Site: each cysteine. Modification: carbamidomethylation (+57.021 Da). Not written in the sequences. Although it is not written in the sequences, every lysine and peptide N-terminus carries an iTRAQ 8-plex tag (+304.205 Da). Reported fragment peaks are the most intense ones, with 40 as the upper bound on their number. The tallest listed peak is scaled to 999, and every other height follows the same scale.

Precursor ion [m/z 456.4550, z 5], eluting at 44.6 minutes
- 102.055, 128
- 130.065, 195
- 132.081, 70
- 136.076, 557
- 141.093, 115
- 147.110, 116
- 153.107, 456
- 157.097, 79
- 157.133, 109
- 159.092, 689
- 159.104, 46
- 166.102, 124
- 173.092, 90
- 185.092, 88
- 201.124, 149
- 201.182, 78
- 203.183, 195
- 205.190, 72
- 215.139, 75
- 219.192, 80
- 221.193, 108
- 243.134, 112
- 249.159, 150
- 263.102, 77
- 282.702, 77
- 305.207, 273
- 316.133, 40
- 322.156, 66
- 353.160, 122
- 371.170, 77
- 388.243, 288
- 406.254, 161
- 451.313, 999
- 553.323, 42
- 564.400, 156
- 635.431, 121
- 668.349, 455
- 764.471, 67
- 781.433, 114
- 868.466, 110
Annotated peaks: y1 +K (451.313); y2 +L (564.400); y2++ (282.702); y3 +A (635.431); y4 +E (764.471); b1 +T (406.254); b2 +F (553.323); b3 +D (668.349); b4 +L (781.433); b5 +S (868.466); SP-CO internal (157.097); SP internal (185.092); IE-CO internal (215.139); IE internal (243.134); FD internal (263.102); PSW internal (371.170); immonium E (102.055); immonium Y (136.076); immonium W (159.092); tag ion (305.207)
Best hit: TFDLSPSWYIEALK, probability 99%
Theoretical neutral mass: 2277.2506 Da | Mass error: -5.3 ppm | Matched intensity: 63% | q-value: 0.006 | Protein: Phycocyanin alpha subunit (cpcA1, B0JHB6) | Position in protein: 121-134 | Organism: Microcystis aeruginosa | Measured neutral mass: 2277.239 Da | Residues whose order the peaks leave open: P6-I10

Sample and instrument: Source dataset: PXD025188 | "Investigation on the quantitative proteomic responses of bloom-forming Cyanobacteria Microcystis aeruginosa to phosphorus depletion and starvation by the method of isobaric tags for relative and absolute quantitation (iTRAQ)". The sample material stems from Microcystis aeruginosa. Sample conditions: strain: FACHB-905; material: cells; medium: BG-11 with varied phosphorus; time: 7 days; mixed conditions: phosphorus 5.4 mg/L (2 replicates), 0.054 mg/L (3 replicates), 0 mg/L (3 replicates); fraction: SCX fraction 9. Protease used: trypsin. Note that the data were acquired on Q Exactive HF with HCD fragmentation.